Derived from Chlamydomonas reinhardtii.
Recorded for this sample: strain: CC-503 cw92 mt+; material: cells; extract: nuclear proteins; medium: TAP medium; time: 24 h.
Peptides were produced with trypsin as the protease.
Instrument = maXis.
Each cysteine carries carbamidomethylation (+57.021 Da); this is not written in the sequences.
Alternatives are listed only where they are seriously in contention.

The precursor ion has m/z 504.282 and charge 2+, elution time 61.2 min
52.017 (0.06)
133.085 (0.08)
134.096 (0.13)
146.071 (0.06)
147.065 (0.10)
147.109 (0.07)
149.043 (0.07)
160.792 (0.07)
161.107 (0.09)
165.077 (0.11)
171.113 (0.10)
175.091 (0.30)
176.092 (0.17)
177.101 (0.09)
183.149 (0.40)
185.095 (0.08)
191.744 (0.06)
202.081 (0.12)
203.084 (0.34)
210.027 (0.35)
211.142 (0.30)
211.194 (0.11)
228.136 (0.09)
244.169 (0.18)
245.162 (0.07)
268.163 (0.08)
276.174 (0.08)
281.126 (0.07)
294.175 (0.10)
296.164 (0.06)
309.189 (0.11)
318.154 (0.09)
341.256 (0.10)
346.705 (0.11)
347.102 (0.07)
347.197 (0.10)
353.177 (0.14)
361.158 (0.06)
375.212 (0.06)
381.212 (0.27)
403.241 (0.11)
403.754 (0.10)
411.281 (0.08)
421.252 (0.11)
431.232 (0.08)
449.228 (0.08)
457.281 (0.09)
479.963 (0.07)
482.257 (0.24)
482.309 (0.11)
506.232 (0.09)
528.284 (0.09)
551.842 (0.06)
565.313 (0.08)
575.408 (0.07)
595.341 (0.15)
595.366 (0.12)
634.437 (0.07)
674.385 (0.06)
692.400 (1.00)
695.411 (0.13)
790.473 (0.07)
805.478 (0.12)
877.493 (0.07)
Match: MALPLTSFK [99%]
Mods: none
Elemental formula: C47H78N10O12S
Intensity explained: 34%
Taxon: Chlamydomonas reinhardtii
Precursor neutral mass: 1006.549 Da
Identified fragments:
mz,ion
175.091,a2+
203.084,b2+
294.175,y2+
346.705,y6++
381.212,y3+
403.241,y7++
482.257,y4+
595.341,y5+
674.385,y6-H2O+
692.400,y6+
805.478,y7+